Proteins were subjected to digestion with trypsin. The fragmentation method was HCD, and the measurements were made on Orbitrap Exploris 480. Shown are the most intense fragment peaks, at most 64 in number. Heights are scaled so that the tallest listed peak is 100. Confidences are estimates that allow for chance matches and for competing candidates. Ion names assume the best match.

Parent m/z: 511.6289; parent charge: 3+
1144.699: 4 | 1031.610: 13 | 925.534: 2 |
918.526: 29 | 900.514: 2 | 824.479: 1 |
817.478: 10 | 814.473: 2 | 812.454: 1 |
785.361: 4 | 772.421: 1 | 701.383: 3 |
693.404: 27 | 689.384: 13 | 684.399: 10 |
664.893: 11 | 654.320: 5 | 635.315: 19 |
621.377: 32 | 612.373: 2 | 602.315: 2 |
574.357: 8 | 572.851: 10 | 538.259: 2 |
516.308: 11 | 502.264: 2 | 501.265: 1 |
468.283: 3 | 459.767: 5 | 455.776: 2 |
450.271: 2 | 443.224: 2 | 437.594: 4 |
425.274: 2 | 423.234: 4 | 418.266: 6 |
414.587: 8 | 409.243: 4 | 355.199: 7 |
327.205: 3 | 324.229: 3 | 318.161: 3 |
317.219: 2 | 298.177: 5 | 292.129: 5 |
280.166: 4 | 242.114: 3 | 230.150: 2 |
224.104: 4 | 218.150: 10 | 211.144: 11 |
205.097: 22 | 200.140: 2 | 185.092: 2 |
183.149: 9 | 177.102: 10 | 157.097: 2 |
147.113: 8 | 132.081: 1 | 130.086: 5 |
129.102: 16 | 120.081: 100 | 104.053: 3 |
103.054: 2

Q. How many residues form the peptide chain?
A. The peptide has 15 residues.

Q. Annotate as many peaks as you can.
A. immonium F (120.081); y_1-H2O+ (129.102); y_1-NH3+ (130.086); y_1+ (147.113); internal GV (157.097); a_2+ (177.102); internal PL-CO (183.149); internal SP (185.092); y_2-H2O+ (200.140); b_2+ (205.097); internal PL (211.144); y_2+ (218.150); internal GSP-H2O (224.104); internal TK (230.150); internal GSP (242.114); internal SPL-H2O (280.166); b_3+ (292.129); internal SPL (298.177); y_3+ (317.219); internal PLI (324.229); internal GSPL (355.199); y_8++ (409.243); y_12+++ (414.587); y_4+ (418.266); internal PLIT (425.274); y_9++ (459.767); b_5+ (502.264); y_10++ (516.308); y_11++ (572.851); y_6+ (574.357); y_12-H2O++ (612.373); y_12++ (621.377); y_13++ (664.893); y_14-H2O++ (684.399); y_7+ (689.384); y_14++ (693.404); y_8+ (817.478); y_9-H2O+ (900.514); y_9+ (918.526); y_10+ (1031.610); y_11+ (1144.699)

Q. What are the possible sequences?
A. FGSPLITKDGVTVAK, almost certain
Probably mixed in: NAKEPNMLPDTFR, 3+, precursor 511.59. Ions: y_3+ (423.234); b_4+ (443.224); y_4+ (538.259); y_5+ (635.315); b_6+ (654.320); b_7+ (785.361)